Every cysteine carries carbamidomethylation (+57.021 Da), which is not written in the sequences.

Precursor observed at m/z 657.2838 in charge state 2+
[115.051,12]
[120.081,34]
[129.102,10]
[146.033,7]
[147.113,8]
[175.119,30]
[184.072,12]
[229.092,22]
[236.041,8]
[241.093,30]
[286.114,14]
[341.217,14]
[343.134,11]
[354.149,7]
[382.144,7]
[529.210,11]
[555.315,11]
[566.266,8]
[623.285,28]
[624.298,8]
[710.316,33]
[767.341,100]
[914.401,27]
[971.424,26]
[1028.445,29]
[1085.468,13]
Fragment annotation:
115.051: b2
120.081: imm F
175.119: y1
229.092: b4
286.114: b5
343.134: b6
382.144: b7-H2O
529.210: b8-H2O
566.266: y5
623.285: y6
710.316: y7
767.341: y8
914.401: y9
971.424: y10
1028.445: y11
1085.468: y12
Peptide candidates: {"GGGGGGGFGSGGGYNR": "very high, 99%"}
Modified residues: none
Explained intensity: 78%
Bond coverage: 10 of 15
Neutral mass: 1312.553 Da

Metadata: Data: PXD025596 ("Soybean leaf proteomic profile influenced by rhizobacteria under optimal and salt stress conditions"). Source species: Glycine max. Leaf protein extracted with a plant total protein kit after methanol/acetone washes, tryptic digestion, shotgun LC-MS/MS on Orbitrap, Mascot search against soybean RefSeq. The sample: material: leaf; setting: growth chamber, vermiculite; time: 28 days after planting. The proteins had been digested by trypsin. The measurements were made on Q Exactive HF.